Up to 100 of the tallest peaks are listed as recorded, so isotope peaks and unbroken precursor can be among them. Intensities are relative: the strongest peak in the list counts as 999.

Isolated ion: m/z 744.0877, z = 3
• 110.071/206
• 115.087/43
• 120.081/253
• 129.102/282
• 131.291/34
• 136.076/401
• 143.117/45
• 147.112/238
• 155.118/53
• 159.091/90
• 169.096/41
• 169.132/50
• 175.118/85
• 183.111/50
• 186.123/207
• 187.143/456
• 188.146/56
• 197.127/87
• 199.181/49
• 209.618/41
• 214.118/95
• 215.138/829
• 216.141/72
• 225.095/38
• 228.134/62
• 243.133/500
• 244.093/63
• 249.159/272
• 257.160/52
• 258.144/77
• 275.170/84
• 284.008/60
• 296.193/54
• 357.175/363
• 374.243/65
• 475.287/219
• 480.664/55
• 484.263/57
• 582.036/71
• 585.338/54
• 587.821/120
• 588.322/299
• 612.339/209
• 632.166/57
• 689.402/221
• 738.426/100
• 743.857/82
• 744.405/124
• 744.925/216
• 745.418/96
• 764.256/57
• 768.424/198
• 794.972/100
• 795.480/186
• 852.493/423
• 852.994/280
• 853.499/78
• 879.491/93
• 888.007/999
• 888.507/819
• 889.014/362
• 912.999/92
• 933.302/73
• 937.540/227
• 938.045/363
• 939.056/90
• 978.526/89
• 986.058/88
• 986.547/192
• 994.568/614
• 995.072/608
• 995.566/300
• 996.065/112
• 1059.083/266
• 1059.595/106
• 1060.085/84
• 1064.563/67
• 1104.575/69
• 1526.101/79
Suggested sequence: LENVADLVRPSPLTLHTVQK (prob. 99%)
Intensity explained: 67% | Protein match: Tripeptidyl-peptidase 1 (TPP1, O14773) | Taxon: Homo sapiens | Measured neutral mass: 2229.241 Da
Explained peaks:
m/z 888.007: y16^2+
m/z 215.138: a2
m/z 888.507: y16^2+ isotope
m/z 994.568: y18^2+
m/z 995.072: y18^2+ isotope
m/z 243.133: b2
m/z 852.493: y15^2+
m/z 938.045: y17^2+ isotope
m/z 357.175: b3
m/z 889.014: y16^2+ 2nd isotope
m/z 995.566: y18^2+ 2nd isotope
m/z 129.102: y1-18
m/z 852.994: y15^2+ isotope
m/z 1059.083: y19^2+
m/z 147.112: y1
m/z 937.540: y17^2+
m/z 475.287: y4
m/z 612.339: y5
m/z 186.123: internal-NV-28
m/z 110.071: imm. H
m/z 795.480: y14^2+ isotope
m/z 996.065: y18^2+ 3rd isotope
m/z 794.972: y14^2+
m/z 738.426: y13^2+
m/z 214.118: internal-NV
m/z 879.491: y16-17^2+
m/z 978.526: b18^2+
m/z 986.058: y18-17^2+
m/z 275.170: y2
m/z 853.499: y15^2+ 2nd isotope
m/z 258.144: y2-17
m/z 216.141: a2 isotope
m/z 374.243: y3
m/z 244.093: internal-EN
m/z 228.134: internal-VQ
m/z 257.160: y2-18

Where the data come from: Material from Homo sapiens was analysed. Frag. method: HCD.